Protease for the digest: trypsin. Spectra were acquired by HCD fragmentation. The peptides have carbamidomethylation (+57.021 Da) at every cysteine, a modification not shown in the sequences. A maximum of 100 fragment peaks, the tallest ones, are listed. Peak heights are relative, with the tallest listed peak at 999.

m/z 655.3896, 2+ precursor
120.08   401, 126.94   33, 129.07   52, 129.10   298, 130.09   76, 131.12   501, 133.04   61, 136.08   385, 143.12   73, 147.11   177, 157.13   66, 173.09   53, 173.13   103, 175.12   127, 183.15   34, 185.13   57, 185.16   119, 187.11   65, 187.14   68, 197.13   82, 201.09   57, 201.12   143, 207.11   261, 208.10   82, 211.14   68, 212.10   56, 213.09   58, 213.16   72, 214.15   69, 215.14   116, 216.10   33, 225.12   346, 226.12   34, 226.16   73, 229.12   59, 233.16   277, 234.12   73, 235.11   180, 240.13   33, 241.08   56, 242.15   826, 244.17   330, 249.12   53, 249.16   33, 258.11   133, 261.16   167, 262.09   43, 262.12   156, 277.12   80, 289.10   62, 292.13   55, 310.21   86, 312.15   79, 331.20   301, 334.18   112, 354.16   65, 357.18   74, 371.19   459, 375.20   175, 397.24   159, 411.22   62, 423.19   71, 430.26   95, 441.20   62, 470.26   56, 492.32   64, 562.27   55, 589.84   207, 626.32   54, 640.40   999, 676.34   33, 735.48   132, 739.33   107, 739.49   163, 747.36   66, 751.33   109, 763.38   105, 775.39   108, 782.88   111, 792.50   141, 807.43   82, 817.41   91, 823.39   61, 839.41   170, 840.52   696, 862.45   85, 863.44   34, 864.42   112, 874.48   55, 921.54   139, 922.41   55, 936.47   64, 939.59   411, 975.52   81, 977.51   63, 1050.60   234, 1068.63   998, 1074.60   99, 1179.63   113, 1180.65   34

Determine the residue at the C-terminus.
Lysine (K).

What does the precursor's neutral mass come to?
1308.765 Da; that is (m/z − 1.00728) times 2.

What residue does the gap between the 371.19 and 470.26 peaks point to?
Measured gap 99.07 versus residue mass 99.07: a match to valine (V).

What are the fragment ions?
* 129.10 = y1-H2O
* 130.09 = y1-NH3
* 147.11 = y1
* 173.13 = int. VT-CO
* 183.15 = int. PL-CO
* 185.16 = int. LV-CO
* 187.11 = int. VS
* 197.13 = int. VP
* 201.12 = int. VT
* 211.14 = int. PL
* 213.16 = int. LV
* 214.15 = a2
* 225.12 = b2-NH3
* 226.16 = y2-H2O
* 229.12 = int. EV
* 242.15 = b2
* 244.17 = y2
* 258.11 = int. QE
* 310.21 = int. VPL
* 331.20 = y3
* 354.16 = b3-NH3
* 357.18 = int. QEV
* 371.19 = b3
* 397.24 = int. VTVP
* 430.26 = y4
* 470.26 = b4
* 589.84 = y11-H2O²⁺
* 640.40 = y6
* 840.52 = y8
* 939.59 = y9
* 1068.63 = y10

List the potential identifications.
LQEVTVPLVSPK
Conf.: 0.99

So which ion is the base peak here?
m/z 640.40 is due to y6, that is, the last 6 residues (PLVSPK), charge 1+.